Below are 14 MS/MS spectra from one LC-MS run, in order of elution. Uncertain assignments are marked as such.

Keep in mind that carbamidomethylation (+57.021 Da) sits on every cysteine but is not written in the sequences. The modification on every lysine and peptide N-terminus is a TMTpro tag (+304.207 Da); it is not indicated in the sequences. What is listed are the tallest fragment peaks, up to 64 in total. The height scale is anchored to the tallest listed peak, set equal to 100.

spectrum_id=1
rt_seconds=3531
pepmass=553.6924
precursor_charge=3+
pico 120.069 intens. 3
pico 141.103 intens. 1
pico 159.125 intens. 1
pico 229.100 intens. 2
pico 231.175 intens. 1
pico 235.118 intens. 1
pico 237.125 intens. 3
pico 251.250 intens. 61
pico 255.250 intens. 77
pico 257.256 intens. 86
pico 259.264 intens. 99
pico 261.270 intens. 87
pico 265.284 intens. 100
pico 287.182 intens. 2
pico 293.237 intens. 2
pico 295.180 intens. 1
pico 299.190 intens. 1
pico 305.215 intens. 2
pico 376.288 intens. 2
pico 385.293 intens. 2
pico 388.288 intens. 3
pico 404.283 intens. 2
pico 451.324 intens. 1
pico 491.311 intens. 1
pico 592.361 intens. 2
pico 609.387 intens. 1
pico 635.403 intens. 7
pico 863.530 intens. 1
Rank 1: VSTKPSK
Assignment confidence: 0.90
Modifications: only the fixed ones; Error: +0.3 ppm; Explained intensity: 3%; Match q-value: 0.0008
Marked peaks: tag ion (305.215); a1 (376.288); b1 (404.283); y1 (451.324); b2 (491.311); b3 (592.361); y3 (635.403)

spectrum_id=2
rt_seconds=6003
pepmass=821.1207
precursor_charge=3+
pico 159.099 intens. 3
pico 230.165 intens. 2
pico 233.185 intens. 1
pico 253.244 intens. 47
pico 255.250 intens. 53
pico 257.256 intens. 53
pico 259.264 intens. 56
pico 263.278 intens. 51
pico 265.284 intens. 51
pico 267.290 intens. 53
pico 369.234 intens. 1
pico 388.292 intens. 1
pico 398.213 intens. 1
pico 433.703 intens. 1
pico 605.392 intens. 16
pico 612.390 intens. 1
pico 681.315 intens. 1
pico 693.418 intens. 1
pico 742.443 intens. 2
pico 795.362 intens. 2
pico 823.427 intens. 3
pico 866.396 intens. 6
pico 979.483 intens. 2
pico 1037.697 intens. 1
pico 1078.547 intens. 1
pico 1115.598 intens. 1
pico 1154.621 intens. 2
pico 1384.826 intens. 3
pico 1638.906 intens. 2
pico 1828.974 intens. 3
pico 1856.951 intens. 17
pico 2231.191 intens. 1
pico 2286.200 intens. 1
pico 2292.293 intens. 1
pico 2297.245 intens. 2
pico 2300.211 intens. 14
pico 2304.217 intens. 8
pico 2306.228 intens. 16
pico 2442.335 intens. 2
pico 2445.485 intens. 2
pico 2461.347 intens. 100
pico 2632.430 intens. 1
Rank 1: SCENAIVCWKPGK
Assignment confidence: 0.90
Modifications: only the fixed ones; Error: -1.5 ppm; Explained intensity: 26%; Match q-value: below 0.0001
Marked peaks: y3 (605.392); y5++ (612.390); b3 (681.315); b4 (795.362); b5 (866.396); b6 (979.483); y4 (1037.697); b7 (1078.547); a10 (1828.974); b10 (1856.951); parent (2461.347)

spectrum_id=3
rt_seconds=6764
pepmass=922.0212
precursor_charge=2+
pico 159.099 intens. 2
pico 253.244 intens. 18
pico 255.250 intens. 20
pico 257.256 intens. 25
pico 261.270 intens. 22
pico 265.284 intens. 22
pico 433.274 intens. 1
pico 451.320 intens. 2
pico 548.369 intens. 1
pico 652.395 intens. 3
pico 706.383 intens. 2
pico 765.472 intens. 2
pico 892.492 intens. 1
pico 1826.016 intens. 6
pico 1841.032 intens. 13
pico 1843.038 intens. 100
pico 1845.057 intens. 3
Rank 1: QLCSVWISNK
Assignment confidence: 0.90
Modifications: only the fixed ones; Error: -2.2 ppm; Explained intensity: 46%; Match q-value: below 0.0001
Marked peaks: b1 (433.274); y1 (451.320); y3 (652.395); b3 (706.383); y4 (765.472); b5 (892.492); parent (1843.038)

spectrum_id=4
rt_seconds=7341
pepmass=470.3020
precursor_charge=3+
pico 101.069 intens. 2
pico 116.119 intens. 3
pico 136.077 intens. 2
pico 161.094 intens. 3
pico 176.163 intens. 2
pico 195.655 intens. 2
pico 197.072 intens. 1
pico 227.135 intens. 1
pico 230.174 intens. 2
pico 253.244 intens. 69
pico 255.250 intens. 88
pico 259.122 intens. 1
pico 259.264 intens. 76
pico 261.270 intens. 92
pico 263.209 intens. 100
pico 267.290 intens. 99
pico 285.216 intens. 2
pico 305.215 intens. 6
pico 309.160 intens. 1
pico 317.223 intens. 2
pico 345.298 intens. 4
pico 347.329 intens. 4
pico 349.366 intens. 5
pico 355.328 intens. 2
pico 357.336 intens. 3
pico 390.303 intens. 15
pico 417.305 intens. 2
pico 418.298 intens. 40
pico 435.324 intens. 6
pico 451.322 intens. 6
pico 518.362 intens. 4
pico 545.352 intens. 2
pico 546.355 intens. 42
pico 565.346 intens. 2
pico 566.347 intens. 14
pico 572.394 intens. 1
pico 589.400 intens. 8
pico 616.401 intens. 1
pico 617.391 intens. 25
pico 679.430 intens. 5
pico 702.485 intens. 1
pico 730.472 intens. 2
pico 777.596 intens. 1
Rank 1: IQALLDK
Assignment confidence: 0.98
Modifications: only the fixed ones; Error: -7.4 ppm; Explained intensity: 22%; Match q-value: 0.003
Marked peaks: tag ion (305.215); a1 (390.303); b1 (418.298); y1 (451.322); a2 (518.362); b2 (546.355); y2 (566.347); a3 (589.400); b3 (617.391); y3 (679.430); a4 (702.485); b4 (730.472)

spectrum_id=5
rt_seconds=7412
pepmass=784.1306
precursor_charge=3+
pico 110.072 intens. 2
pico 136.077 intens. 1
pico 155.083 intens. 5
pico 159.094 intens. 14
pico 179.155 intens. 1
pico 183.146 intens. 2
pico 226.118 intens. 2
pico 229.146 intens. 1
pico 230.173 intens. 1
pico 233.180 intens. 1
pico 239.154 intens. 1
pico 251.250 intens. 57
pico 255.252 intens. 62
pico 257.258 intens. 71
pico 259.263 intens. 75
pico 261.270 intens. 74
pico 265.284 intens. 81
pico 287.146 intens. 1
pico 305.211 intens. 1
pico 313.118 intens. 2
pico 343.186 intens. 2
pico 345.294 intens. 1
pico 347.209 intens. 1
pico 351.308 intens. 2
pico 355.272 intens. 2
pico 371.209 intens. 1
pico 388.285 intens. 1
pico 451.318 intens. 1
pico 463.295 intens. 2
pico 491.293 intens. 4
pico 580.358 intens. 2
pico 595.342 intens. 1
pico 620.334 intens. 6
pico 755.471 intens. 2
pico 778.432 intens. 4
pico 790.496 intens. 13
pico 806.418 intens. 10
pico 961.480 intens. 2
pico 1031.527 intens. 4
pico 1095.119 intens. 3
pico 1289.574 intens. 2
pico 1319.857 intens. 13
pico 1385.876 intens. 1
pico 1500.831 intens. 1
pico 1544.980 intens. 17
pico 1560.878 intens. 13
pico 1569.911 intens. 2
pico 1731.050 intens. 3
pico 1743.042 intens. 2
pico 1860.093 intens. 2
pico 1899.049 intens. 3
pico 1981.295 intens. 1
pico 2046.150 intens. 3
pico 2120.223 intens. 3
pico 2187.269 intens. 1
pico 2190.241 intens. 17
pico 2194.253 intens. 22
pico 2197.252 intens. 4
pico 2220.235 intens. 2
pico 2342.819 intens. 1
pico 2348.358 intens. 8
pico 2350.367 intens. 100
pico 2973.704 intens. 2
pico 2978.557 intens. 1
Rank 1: WEWPGAPKPLEK
Assignment confidence: 0.90
Modifications: only the fixed ones; Error: +1.4 ppm; Explained intensity: 28%; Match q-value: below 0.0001
Marked peaks: imm(W) (159.094); y1 (451.318); a1 (463.295); b1 (491.293); y2 (580.358); b2 (620.334); a3 (778.432); y4 (790.496); b3 (806.418); b6 (1031.527); y6 (1319.857); y9 (1544.980); b8 (1560.878); y10 (1731.050); y11 (1860.093); parent (2350.367)

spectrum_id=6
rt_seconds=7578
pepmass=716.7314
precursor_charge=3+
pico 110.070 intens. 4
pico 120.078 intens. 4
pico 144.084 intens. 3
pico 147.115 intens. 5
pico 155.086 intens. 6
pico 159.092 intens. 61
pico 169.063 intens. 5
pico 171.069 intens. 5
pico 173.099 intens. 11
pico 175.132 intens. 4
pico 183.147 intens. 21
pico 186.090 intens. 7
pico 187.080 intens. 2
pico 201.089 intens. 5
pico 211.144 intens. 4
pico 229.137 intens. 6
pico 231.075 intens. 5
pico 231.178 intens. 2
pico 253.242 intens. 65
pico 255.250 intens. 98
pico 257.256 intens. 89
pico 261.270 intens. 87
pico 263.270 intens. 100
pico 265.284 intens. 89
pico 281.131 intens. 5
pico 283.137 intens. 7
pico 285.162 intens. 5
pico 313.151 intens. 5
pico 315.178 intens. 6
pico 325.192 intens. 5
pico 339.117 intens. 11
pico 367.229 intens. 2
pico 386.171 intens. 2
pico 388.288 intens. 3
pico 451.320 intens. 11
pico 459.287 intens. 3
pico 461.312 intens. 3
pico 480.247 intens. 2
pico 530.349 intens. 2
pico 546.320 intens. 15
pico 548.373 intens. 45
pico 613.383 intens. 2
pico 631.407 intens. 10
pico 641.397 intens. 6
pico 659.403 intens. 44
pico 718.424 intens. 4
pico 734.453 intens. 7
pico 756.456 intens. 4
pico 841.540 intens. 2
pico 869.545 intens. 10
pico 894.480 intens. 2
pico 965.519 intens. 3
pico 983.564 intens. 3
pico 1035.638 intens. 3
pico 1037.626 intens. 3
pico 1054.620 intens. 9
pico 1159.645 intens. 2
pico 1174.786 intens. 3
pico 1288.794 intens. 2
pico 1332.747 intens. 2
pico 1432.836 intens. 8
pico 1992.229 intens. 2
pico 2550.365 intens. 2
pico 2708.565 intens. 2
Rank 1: PGSLPLNAEACWPK
Assignment confidence: 0.99
Modifications: only the fixed ones; Error: +1.4 ppm; Explained intensity: 24%; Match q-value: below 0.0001
Marked peaks: imm(W) (159.092); y1 (451.320); b2 (459.287); b3 (546.320); y2 (548.373); a4 (631.407); b4-H2O (641.397); b4 (659.403); y3 (734.453); b5 (756.456); a6 (841.540); b6 (869.545); y4 (894.480); y5 (965.519); b8 (1054.620)

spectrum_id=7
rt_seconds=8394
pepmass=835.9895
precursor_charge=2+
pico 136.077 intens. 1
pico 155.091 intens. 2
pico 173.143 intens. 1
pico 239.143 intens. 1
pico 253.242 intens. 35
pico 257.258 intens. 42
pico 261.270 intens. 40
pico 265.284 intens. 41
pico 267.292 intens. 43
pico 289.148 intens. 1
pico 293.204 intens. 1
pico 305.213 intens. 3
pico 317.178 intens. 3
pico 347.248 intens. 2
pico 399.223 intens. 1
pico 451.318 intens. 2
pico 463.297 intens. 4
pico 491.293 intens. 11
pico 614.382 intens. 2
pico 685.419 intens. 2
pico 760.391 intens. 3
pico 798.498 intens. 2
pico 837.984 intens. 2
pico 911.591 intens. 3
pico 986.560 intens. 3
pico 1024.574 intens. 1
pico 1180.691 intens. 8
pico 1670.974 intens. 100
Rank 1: WPGDILAYK
Assignment confidence: 0.90
Modifications: only the fixed ones; Error: -2.6 ppm; Explained intensity: 40%; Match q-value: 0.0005
Marked peaks: imm(Y) (136.077); tag ion (305.213); y1 (451.318); a1 (463.297); b1 (491.293); y2 (614.382); y3 (685.419); b4 (760.391); y4 (798.498); y5 (911.591); b6 (986.560); y8 (1180.691); parent (1670.974)

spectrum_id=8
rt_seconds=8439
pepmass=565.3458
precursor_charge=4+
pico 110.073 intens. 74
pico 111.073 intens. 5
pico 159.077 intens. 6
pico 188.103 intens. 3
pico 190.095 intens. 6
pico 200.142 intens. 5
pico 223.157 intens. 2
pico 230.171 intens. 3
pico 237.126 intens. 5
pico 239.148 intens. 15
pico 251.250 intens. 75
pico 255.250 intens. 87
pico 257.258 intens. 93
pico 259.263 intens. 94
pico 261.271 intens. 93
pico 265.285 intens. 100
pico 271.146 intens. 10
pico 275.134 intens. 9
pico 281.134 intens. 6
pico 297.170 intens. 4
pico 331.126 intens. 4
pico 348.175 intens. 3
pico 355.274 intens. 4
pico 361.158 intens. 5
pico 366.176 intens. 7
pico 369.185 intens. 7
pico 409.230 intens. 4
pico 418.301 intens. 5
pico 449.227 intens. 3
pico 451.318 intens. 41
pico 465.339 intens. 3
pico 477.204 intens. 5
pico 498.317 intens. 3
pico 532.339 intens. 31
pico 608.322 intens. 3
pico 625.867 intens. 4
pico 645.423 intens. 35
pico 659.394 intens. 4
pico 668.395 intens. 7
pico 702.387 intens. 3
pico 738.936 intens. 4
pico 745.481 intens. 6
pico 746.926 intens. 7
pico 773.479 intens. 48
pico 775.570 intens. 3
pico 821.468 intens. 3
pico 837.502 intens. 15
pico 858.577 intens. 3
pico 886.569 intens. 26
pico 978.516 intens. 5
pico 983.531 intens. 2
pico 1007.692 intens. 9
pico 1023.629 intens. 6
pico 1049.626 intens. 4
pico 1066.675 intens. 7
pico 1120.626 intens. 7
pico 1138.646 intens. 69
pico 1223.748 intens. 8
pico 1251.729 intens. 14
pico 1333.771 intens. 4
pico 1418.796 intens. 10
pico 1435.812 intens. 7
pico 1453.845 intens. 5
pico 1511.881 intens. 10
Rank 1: NILQLHDLTTGALLK
Assignment confidence: 0.99
Modifications: only the fixed ones; Error: -5.0 ppm; Explained intensity: 33%; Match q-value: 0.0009
Marked peaks: imm(H) (110.073); int LHD (366.176); y1 (451.318); b2 (532.339); b3 (645.423); a4 (745.481); b11-H2O++ (746.926); b4 (773.479); b5 (886.569); b6 (1023.629); b7-H2O (1120.626); b7 (1138.646); b8 (1251.729); b10-H2O (1435.812); b10 (1453.845)

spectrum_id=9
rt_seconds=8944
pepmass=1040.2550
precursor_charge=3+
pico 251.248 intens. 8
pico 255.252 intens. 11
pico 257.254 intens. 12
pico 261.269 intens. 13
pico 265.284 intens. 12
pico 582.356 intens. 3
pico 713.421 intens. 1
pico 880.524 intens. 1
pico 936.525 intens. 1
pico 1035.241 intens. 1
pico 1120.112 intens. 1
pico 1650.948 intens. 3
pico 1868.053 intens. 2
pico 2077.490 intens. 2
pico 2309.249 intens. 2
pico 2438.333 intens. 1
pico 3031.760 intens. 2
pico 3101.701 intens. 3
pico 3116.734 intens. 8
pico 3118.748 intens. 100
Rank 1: TLKPGTMSPEAFLQEAQVMK
Assignment confidence: 0.60
Marked peaks: y2 (582.356); y5 (880.524); b15++ (1120.112); b10 (1650.948); b17 (2438.333); parent (3118.748)

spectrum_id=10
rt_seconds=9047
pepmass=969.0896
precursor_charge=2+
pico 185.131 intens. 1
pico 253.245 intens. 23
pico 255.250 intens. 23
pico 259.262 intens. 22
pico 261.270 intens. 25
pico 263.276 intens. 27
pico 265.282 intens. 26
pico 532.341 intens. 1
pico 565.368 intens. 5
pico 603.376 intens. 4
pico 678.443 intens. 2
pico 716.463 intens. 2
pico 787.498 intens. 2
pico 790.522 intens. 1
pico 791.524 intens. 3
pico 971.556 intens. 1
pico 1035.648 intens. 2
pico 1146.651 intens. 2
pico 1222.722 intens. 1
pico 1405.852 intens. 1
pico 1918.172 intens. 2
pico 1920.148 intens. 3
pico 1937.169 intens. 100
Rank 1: QVALADMILINK
Assignment confidence: 0.90
Modifications: only the fixed ones; Error: -1.5 ppm; Explained intensity: 44%; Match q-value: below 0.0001
Marked peaks: b2 (532.341); y2 (565.368); b3 (603.376); y3 (678.443); b4 (716.463); b5 (787.498); y4 (791.524); y6 (1035.648); b8 (1146.651); y10 (1405.852); parent (1937.169)

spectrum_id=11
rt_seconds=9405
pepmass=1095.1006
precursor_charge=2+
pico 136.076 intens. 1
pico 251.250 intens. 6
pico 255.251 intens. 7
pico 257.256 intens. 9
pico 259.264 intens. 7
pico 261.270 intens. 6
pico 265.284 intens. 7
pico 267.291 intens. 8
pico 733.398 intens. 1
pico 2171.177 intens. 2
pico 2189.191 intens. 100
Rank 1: LAQEGIYTLYPFINSR
Assignment confidence: 0.60
Marked peaks: imm(Y) (136.076); y6 (733.398); parent (2189.191)

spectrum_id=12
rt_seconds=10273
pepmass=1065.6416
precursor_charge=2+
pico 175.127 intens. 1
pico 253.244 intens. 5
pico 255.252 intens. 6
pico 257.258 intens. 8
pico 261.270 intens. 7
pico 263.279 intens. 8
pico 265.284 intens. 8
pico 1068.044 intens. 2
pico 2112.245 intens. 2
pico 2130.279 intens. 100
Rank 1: LSLSNAISTVLPLTQLR
Assignment confidence: 0.60
Marked peaks: parent (2130.279)

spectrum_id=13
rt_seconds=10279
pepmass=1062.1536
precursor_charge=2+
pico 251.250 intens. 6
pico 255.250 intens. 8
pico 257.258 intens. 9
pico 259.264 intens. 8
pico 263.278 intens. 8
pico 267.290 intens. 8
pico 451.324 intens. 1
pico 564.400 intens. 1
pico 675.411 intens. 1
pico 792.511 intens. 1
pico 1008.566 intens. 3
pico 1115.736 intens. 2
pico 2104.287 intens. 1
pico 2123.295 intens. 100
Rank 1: LAADFSVPLIIDIK
Assignment confidence: 0.90
Modifications: only the fixed ones; Error: +1.3 ppm; Explained intensity: 69%; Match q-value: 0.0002
Marked peaks: y1 (451.324); y2 (564.400); b4 (675.411); y4 (792.511); b7 (1008.566); y7 (1115.736); parent (2123.295)

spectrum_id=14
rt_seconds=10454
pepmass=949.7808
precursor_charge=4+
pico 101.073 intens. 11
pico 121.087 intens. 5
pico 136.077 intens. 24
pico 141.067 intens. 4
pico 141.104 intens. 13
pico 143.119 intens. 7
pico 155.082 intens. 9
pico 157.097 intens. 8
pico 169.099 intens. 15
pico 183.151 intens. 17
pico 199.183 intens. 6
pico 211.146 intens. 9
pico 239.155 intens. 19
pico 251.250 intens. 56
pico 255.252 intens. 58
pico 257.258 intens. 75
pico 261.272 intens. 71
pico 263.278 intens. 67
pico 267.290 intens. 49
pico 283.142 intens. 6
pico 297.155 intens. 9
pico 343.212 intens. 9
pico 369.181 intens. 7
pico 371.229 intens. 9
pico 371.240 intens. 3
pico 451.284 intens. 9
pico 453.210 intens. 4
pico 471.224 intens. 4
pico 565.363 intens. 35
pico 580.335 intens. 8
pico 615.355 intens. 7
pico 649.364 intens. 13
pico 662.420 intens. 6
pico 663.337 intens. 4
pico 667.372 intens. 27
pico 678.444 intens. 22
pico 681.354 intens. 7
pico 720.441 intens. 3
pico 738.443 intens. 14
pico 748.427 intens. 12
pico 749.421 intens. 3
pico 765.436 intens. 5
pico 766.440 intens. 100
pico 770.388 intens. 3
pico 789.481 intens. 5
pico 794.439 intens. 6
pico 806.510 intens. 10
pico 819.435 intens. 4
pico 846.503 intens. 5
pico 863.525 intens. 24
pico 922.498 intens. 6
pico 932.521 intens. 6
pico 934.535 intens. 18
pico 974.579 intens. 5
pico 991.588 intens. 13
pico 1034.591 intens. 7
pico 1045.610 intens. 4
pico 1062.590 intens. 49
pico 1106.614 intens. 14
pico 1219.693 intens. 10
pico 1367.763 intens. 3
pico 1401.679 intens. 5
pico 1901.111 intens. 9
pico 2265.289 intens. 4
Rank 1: FQSVPAQPGQTSPLLQYFGILLDQGQLNK
Assignment confidence: 0.90
Modifications: only the fixed ones; Error: +2.2 ppm; Explained intensity: 41%; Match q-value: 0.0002
Marked peaks: imm(Y) (136.077); int QPG (283.142); int PAQ (297.155); y2 (565.363); b2 (580.335); b3-H2O (649.364); b3 (667.372); y3 (678.444); a4 (738.443); b4-H2O (748.427); b4-NH3 (749.421); b4 (766.440); y4-NH3 (789.481); y4 (806.510); y5-NH3 (846.503); y5 (863.525); b6 (934.535); y6 (991.588); a7 (1034.591); b7 (1062.590); y7 (1106.614); y8 (1219.693); y22++ (1367.763)

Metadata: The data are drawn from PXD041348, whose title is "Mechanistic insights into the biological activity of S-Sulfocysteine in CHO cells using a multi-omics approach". The biological material was derived from Cricetulus griseus. Sample conditions: run type: fraction series; strain: CHO-K1 GS; material: cells; extract: tryptic peptides, high pH reversed-phase fraction; fraction: fraction 4. Enzyme: trypsin. For these measurements the instrument was timsTOF Pro.